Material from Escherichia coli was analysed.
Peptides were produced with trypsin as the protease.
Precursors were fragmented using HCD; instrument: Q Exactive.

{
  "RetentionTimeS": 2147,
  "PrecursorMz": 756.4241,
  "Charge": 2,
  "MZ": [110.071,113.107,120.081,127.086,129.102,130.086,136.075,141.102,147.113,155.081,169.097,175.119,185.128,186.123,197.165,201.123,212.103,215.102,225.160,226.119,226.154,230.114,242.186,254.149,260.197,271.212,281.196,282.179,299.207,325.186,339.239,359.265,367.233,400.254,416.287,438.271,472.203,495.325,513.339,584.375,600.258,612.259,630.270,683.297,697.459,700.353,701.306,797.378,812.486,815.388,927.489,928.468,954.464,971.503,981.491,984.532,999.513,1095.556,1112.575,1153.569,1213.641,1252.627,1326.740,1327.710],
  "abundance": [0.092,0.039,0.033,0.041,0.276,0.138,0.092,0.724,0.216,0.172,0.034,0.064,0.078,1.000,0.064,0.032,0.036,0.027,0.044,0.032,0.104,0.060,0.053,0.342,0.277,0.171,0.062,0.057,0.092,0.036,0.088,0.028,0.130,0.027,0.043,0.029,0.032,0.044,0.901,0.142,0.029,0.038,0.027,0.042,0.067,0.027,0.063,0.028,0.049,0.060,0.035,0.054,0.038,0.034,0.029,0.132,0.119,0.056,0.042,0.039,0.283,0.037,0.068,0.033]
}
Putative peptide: [Carbamidomethyl]-KITQGDDLAPGVLK - moderate / K[Carbamidomethyl]ITQGDDLAPGVLK - very low
Same sequence; the site is what is uncertain.
Taxon: Escherichia coli
Measured neutral mass: 1510.834 Da
Marked peaks (top candidate): {"b1": 186.12, "y5": 513.34, "internal AP-CO": 141.10, "internal PGV": 254.15, "y12": 1213.64, "y2": 260.20, "y1-H2O": 129.10, "y1": 147.11, "internal PG": 155.08, "a2": 271.21, "y6": 584.38, "y1-NH3": 130.09, "y10": 984.53, "internal PGVL": 367.23, "b9": 999.51, "b2": 299.21, "internal LA": 185.13, "y7": 697.46, "b2-H2O": 281.20, "internal TQ": 230.11, "b7": 815.39, "b2-NH3": 282.18, "y11-NH3": 1095.56, "b8": 928.47, "y2-H2O": 242.19, "y8": 812.49, "y4": 416.29, "internal PG-CO": 127.09, "internal APGV": 325.19, "internal TQ-H2O": 212.10, "internal AP": 169.10, "internal APG": 226.12, "b9-H2O": 981.49, "y3": 359.27, "b7-H2O": 797.38, "b3": 400.25}